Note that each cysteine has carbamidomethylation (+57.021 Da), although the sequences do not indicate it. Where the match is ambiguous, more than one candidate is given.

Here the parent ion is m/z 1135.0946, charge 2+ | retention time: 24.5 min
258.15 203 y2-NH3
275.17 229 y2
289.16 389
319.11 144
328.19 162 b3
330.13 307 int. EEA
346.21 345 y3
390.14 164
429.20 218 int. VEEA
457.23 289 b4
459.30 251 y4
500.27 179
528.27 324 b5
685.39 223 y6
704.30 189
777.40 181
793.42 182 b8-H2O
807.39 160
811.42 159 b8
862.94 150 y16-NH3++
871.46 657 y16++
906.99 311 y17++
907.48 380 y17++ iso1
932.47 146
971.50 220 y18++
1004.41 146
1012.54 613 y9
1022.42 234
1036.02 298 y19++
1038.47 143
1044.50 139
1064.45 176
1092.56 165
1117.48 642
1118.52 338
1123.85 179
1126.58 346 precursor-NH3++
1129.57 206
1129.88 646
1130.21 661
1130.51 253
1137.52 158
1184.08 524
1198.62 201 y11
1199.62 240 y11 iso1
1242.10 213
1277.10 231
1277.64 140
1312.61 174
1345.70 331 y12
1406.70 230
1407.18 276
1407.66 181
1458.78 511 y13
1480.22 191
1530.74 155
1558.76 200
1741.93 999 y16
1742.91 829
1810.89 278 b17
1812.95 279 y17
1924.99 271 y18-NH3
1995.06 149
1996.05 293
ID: VVEEAPSVLFADGRNPELAQK (confidence 99%)
Mods: none
Formula: C100H161N27O33
Calculated monoisotopic mass: 2268.1750 Da
Explained intensity: 49%
Measured neutral mass: 2268.175 Da
Order not shown by the fragments: P6-V8, A11-D12, G13-N15, P16-E17, Q20-K21

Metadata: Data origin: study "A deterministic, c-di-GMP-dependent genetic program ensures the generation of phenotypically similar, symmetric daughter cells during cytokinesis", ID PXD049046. organism=Myxococcus xanthus. Sample conditions: material: cells; treatment: biotin 100 µM and cephalexin 35 µg/ml; time: 4 h; medium: 1% CTT liquid medium; extract: streptavidin enrichment of biotinylated proteins, on-bead tryptic digest. Enzymatic digestion was performed using trypsin. Instrument: Orbitrap Exploris 480; fragmentation: HCD.